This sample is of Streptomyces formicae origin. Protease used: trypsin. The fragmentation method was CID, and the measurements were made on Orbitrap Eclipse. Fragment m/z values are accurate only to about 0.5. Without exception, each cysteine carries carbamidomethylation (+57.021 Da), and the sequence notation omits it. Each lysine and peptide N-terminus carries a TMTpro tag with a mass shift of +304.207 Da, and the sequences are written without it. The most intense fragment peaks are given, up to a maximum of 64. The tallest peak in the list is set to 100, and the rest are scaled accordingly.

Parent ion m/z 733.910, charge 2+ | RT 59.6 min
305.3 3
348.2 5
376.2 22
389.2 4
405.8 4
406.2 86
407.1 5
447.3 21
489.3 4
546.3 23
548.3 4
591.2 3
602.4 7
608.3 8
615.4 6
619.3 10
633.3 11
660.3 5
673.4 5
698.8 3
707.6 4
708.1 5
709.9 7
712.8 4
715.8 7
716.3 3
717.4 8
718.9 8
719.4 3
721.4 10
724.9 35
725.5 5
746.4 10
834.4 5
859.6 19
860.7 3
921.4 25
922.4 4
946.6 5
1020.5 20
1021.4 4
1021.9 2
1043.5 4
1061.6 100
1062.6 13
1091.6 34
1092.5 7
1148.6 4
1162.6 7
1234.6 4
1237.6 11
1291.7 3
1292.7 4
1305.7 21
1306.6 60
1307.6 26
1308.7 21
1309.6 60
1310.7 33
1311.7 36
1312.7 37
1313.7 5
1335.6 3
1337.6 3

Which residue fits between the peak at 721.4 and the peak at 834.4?
gap=113.0; residue=leucine or isoleucine (L/I); residue mass=113.1

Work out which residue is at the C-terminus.
Arginine (R).

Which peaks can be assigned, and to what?
y4 = 406.2, y6 +SD = 608.3, y7 +I = 721.4, y8 +I = 834.4, y9 +S = 921.4, y10 +V = 1020.5, y11 +A = 1091.6, b1 +A = 376.2, b2 +A = 447.3, b3 +V = 546.3, b4 +S = 633.3, b5 +I = 746.4, b6 +I = 859.6, b7 +S = 946.6, b8 +D = 1061.6, b9 +S = 1148.6, b11 +GS = 1292.7, y4-NH3 = 389.2, y6-NH3 = 591.2, b4-H2O = 615.4, b8-H2O = 1043.5, a1 = 348.2, parent-H2O^2 = 724.9, y4 isotope = 407.1, b6 isotope = 860.7, y9 isotope = 922.4, y10 isotope = 1021.4, b8 isotope = 1062.6, y11 isotope = 1092.5

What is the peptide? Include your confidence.
AAVSIISDSGSR [secure, 99%]

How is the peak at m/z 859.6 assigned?
m/z 859.6, ion b6, the first 6 residues (AAVSII), charge 1+.

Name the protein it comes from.
RNA-binding protein Jag (KY5_4059c, A0A291QC59), residues 53 to 64.

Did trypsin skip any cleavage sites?
Zero missed sites.